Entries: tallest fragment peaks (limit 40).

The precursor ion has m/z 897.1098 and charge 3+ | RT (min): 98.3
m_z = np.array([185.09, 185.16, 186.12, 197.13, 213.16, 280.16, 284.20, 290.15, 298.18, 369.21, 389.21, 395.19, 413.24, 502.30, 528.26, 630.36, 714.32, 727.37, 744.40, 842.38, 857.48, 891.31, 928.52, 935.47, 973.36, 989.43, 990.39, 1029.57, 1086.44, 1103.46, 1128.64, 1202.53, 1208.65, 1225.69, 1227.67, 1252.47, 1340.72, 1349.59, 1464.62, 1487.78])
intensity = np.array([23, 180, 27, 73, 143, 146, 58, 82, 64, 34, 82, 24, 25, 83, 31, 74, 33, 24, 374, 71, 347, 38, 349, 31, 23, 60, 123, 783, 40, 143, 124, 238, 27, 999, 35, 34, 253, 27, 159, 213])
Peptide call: LVAEDGEQM(+15.99)NVFDPVTALNQLVDR (99%)
PTMs: oxidation on M9; Monoisotopic mass: 2688.3065 Da; Precursor error: +0.4 ppm; Taxon: Sordaria macrospora; Residues the ladder does not order: L1-V2, G6-E7, D23-R24
Peak annotations: 185.16 [a2], 197.13 [internal-PV], 213.16 [b2], 280.16 [internal-PVT-H2O], 284.20 [b3], 290.15 [y2], 298.18 [internal-PVT], 369.21 [internal-PVTA], 389.21 [y3], 413.24 [b4], 502.30 [y4], 528.26 [b5], 630.36 [y5], 714.32 [b7], 727.37 [y6-NH3], 744.40 [y6], 842.38 [b8], 857.48 [y7], 928.52 [y8], 989.43 [b9], 1029.57 [y9], 1086.44 [b10-NH3], 1103.46 [b10], 1128.64 [y10], 1202.53 [b11], 1208.65 [y11-NH3], 1225.69 [y11], 1340.72 [y12], 1349.59 [b12], 1464.62 [b13], 1487.78 [y13]

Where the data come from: The sample analysed here came from Sordaria macrospora. Conditions of this sample: strain: R19027 (wild type); genotype: wild type; genome: PRJNA391581; material: mycelium; time: 7 days; medium: BMM liquid medium; method: trypsin digestion, pH 8. Proteins were proteolysed with trypsin.